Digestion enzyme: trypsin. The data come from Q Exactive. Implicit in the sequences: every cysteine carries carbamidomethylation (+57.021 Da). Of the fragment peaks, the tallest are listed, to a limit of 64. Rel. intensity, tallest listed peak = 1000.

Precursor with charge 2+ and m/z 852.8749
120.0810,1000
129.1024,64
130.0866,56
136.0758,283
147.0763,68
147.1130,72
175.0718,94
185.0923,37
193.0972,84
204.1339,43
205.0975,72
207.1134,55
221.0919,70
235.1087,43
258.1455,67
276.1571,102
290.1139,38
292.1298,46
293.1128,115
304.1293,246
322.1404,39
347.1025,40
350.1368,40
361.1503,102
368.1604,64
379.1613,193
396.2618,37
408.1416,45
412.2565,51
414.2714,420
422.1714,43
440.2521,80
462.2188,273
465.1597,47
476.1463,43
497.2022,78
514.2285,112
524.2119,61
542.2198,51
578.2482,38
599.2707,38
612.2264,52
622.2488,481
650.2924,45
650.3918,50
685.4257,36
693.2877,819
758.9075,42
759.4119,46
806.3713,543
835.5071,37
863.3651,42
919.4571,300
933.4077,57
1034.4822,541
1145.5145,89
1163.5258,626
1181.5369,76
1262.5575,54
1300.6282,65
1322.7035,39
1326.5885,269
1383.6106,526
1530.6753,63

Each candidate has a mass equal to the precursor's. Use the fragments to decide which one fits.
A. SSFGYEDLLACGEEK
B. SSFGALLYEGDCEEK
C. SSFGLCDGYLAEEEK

The answer is A, SSFGYEDLLACGEEK. b and y ion matches: 16 for A, 8 for B and 8 for C.

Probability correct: 0.99
Peaks accounted for: imm(F) (120.0810), y1-H2O (129.1024), y1-NH3 (130.0866), imm(Y) (136.0758), a2 (147.0763), y1 (147.1130), b2 (175.0718), int(GY-CO) (193.0972), int(FG) (205.0975), int(SF-CO) (207.1134), int(GY) (221.0919), int(SF) (235.1087), y2-H2O (258.1455), y2 (276.1571), int(SFG) (292.1298), int(YE) (293.1128), b3-H2O (304.1293), b3 (322.1404), int(CGE) (347.1025), int(GYE) (350.1368), b4-H2O (361.1503), int(FGY) (368.1604), b4 (379.1613), int(YED) (408.1416), y4 (462.2188), int(GYED) (465.1597), int(CGEE) (476.1463), int(FGYE) (497.2022), a5 (514.2285), b5-H2O (524.2119), b5 (542.2198), y5 (622.2488), y6 (693.2877), y7 (806.3713), y8 (919.4571), y9 (1034.4822), y10-H2O (1145.5145), y10 (1163.5258), y11 (1326.5885), y12 (1383.6106), y13 (1530.6753)